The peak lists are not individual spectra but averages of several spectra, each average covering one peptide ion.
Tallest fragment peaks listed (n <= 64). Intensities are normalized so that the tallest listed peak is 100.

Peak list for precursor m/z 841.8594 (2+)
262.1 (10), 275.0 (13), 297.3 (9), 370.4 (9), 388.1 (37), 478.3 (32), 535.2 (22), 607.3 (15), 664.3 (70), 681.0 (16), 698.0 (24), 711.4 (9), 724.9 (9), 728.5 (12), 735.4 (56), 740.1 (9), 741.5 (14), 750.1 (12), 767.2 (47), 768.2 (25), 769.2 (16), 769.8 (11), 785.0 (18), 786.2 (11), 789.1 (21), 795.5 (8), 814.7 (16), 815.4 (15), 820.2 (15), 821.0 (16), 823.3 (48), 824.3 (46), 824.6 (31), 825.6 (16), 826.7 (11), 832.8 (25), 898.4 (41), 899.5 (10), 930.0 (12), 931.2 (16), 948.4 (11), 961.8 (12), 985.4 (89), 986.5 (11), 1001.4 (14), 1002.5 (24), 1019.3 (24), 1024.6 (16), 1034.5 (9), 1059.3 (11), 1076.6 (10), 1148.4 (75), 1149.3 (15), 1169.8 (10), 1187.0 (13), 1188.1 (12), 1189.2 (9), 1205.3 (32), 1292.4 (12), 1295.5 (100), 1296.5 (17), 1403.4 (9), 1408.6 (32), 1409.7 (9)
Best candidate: NC(+57.02)IFYSYAGESESR 99%
Formula: C72H103N19O26S; Intensity explained: 63%; Species: Schizosaccharomyces pombe; Order taken from the database: N1-C2, S13-R14
Assigned peaks:
mz,ion
262.1,y2
478.3,y4
607.3,y5
664.3,y6
735.4,y7
898.4,y8
985.4,y9
1148.4,y10
1295.5,y11
1408.6,y12
275.0,b2
388.1,b3
535.2,b4
948.4,b7
1019.3,b8
1076.6,b9
1205.3,b10
1292.4,b11
767.2,b6-H2O
1001.4,b8-H2O
1002.5,b8-NH3
1059.3,b9-NH3
1403.4,b12-H2O
785.0,y13++ or b6
832.8,p-H2O++
899.5,y8 13C
986.5,y9 13C
1149.3,y10 13C
1296.5,y11 13C
1409.7,y12 13C

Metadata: The sample was prepared from Schizosaccharomyces pombe. Dissociation method: CID. Expect fragment mass errors of up to 0.5 m/z.